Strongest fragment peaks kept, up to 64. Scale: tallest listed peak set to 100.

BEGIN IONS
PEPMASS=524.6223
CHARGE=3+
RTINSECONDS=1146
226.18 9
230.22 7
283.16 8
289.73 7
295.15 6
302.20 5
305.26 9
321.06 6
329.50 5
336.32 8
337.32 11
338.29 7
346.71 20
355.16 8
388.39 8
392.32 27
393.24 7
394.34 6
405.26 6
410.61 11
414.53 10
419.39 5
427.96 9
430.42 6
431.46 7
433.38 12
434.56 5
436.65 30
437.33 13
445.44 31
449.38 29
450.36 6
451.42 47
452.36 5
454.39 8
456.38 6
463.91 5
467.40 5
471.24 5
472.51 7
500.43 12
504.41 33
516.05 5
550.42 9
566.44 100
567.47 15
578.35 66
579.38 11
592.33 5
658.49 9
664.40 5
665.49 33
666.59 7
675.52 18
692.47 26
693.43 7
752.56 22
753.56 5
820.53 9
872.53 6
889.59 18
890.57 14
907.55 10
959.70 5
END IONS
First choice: [TMTpro]-SGENQSVDK[TMTpro] (confidence 99%)
PTMs: a TMTpro tag on the N-terminus and a TMTpro tag on K9 | Calculated mass: 1570.8448 Da | Matched intensity: 58% | Backbone bonds with an ion: 8 of 8 | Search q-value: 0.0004 | Observed mass: 1570.845 Da | Order taken from the database: none
Assignments: 346.71 b4 2+ | 392.32 b1 | 393.24 b1 13C | 433.38 y1-H2O | 445.44 b6-H2O 2+ | 449.38 b2 | 450.36 b2 13C | 451.42 y1 | 452.36 y1 13C | 454.39 b6 2+ | 550.42 a3 | 566.44 y2 | 567.47 y2 13C | 578.35 b3 | 579.38 b3 13C | 665.49 y3 | 666.59 y3 13C | 692.47 b4 | 693.43 b4 13C | 752.56 y4 | 753.56 y4 13C | 820.53 b5 | 907.55 b6

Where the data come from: The sample analysed here came from Homo sapiens. Digest: trypsin. Acquired on Orbitrap Eclipse with HCD. Expect fragment mass errors of up to 0.5 m/z.